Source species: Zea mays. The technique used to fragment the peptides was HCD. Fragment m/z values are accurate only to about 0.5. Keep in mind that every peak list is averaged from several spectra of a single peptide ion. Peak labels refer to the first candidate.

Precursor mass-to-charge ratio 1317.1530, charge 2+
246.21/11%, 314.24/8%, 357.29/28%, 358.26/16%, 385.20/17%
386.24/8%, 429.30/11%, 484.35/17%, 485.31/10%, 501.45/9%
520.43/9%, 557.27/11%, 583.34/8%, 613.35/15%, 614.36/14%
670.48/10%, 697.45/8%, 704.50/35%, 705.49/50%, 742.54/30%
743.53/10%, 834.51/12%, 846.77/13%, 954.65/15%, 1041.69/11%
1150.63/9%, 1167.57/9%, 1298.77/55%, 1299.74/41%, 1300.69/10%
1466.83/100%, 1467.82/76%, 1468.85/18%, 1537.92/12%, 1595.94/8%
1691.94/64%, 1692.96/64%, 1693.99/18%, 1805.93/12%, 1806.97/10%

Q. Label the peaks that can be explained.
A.
- 246.21: y2
- 501.45: y5
- 742.54: y7
- 954.65: y9
- 1041.69: y10
- 1298.77: y12
- 1466.83: y14
- 1537.92: y15
- 1691.94: y17
- 846.77: y17^2
- 1805.93: y18
- 557.27: b6
- 670.48: b7
- 1167.57: b13
- 484.35: y5-17
- 1150.63: b13-17
- 743.53: y7 M+1
- 1299.74: y12 M+1
- 1467.82: y14 M+1
- 1692.96: y17 M+1
- 1806.97: y18 M+1

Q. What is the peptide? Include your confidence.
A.
#1 GALGEEISANPGAPAPC[+57.0215]SPDQLAAIAR (confidence 99%)

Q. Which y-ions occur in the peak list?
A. y2, y5, y7, y9, y10, y12, y14, y15, y17 and y18.

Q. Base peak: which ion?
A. The ion at m/z 1466.83 is y14, corresponding to the last 14 residues (PAPCSPDQLAAIAR), charge 1+.

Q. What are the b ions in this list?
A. b6, b7 and b13.

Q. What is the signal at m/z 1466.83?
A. At m/z 1466.83: y14, corresponding to the last 14 residues (PAPCSPDQLAAIAR), charge 1+.